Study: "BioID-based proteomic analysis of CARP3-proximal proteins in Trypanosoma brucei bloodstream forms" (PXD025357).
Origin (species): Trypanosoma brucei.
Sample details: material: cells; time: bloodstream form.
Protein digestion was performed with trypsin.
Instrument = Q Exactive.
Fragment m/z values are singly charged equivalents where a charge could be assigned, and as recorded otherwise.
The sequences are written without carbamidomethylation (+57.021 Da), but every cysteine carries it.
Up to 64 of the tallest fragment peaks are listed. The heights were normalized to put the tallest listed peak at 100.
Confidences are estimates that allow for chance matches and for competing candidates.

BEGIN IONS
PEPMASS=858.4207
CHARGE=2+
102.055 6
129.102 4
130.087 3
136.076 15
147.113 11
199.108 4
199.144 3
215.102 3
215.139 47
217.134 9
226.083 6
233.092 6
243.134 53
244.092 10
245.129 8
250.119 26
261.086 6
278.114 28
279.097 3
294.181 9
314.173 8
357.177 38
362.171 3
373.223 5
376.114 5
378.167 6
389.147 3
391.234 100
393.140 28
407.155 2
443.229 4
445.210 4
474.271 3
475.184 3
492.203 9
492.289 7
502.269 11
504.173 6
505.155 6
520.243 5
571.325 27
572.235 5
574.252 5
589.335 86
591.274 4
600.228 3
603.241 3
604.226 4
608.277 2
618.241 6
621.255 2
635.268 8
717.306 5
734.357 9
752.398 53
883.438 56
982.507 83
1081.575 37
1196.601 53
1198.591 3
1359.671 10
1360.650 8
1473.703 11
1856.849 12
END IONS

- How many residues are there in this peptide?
  Number of residues: 14.

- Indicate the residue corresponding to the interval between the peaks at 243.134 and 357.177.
  They sit 114.043 apart, and that matches asparagine (N) (residue mass 114.043).

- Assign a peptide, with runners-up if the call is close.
  LENYDVVMYPTPFK, probability 0.99

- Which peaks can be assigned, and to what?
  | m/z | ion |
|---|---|
| 102.055 | E immonium |
| 129.102 | y1-H2O |
| 130.087 | y1-NH3 |
| 136.076 | Y immonium |
| 147.113 | y1 |
| 199.108 | int. PT |
| 199.144 | int. VV |
| 215.102 | int. DV |
| 215.139 | a2 |
| 217.134 | int. PF-CO |
| 226.083 | int. EN-H2O |
| 243.134 | b2 |
| 244.092 | int. EN |
| 245.129 | int. PF |
| 250.119 | int. NY-CO |
| 278.114 | int. NY |
| 279.097 | int. YD |
| 294.181 | y2 |
| 314.173 | int. DVV |
| 357.177 | b3 |
| 362.171 | int. YPT |
| 373.223 | y3-H2O |
| 378.167 | int. YDV |
| 389.147 | int. ENY-H2O |
| 391.234 | y3 |
| 393.140 | int. NYD |
| 407.155 | int. ENY |
| 443.229 | int. PTPF |
| 445.210 | int. DVVM |
| 474.271 | y4-H2O |
| 520.243 | b4 |
| 571.325 | y5-H2O |
| 589.335 | y5 |
| 618.241 | b5-NH3 |
| 635.268 | b5 |
| 717.306 | b6-NH3 |
| 752.398 | y6 |
| 883.438 | y7 |
| 982.507 | y8 |
| 1081.575 | y9 |
| 1196.601 | y10 |
| 1359.671 | y11 |
| 1473.703 | y12 |

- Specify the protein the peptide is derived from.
  Acetyl-CoA carboxylase, putative (Tb08.10K10.720, Q57YR7), residues 1169 to 1182.